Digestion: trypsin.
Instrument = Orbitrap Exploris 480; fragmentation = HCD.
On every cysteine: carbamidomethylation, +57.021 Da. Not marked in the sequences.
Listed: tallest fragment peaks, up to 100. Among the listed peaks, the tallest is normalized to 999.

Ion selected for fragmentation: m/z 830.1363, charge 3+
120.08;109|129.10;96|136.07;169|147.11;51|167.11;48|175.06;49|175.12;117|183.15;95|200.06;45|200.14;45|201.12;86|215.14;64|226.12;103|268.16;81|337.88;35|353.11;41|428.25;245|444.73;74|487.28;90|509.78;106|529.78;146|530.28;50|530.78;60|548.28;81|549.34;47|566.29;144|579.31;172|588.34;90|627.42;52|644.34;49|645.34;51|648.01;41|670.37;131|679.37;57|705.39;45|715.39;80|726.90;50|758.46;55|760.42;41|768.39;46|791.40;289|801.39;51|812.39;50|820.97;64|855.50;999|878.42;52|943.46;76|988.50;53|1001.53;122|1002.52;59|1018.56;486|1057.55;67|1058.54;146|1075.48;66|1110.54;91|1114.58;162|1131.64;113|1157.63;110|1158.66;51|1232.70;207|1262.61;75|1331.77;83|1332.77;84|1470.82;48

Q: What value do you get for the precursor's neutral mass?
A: Result 2487.387 Da; calc: (m/z − 1.00728) × 3.

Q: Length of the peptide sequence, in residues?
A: 24 residues.

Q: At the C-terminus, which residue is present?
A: Arginine, R.

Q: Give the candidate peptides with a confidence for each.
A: VHDITPQPIGVVTIYPGISGAVVR, 99%

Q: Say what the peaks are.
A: 136.07 immonium Y, 175.12 y1, 201.12 internal-VT, 215.14 internal-IT, 226.12 internal-PQ, 268.16 internal-PIG, 428.25 y9++, 444.73 b8++, 509.78 y10++, 529.78 b10++, 548.28 b5-H2O, 566.29 b5, 579.31 b11++, 588.34 y6, 645.34 b6-H2O, 670.37 b13-H2O++, 679.37 b13++, 726.90 b14-H2O++, 758.46 y8, 791.40 b7, 855.50 y9, 1001.53 b9, 1018.56 y10, 1058.54 b10, 1131.64 y11, 1157.63 b11, 1232.70 y12, 1331.77 y13, 1332.77 y13 13C, 1470.82 b14

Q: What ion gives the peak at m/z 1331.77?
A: m/z: 1331.77 | Ion: y13 | Description: the last 13 residues (VTIYPGISGAVVR), charge 1+

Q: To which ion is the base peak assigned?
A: The annotation at m/z 855.50 is y9, which stands for the last 9 residues (PGISGAVVR), charge 1+.